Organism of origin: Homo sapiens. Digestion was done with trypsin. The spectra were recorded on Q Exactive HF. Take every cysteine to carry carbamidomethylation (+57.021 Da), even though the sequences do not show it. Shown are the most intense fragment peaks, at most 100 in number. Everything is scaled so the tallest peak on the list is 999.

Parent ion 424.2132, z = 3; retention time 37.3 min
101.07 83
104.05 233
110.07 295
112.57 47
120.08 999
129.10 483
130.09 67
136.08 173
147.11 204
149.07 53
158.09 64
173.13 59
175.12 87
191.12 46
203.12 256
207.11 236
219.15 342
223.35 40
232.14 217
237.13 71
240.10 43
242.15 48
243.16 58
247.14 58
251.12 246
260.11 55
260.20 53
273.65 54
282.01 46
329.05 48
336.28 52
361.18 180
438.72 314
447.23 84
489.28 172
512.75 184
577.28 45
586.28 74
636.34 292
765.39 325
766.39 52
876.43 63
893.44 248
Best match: VFMQEFKEGR (99%)
Mods: none | Elemental formula: C57H87N15O16S | Calculated monoisotopic mass: 1269.6176 Da | Precursor error: +0.1 ppm | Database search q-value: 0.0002 | From protein: Actin-related protein 2/3 complex subunit 2 (ARPC2, O15144) | Position in protein: 180-189 | Species: Homo sapiens | Precursor neutral mass: 1269.618 Da | Stretches of unproven order: none
Interpreted peaks: 120.08 = imm. F, 219.15 = a2, 765.39 = y6, 438.72 = y7-NH3²⁺, 636.34 = y5, 893.44 = y7, 104.05 = imm. M, 232.14 = y2, 512.75 = y8²⁺, 361.18 = y3, 489.28 = y4, 175.12 = y1, 447.23 = y7²⁺, 101.07 = imm. Q, 586.28 = y9²⁺, 158.09 = y1-NH3, 876.43 = y7-NH3, 247.14 = b2, 260.11 = int MQ, 577.28 = y9-H2O²⁺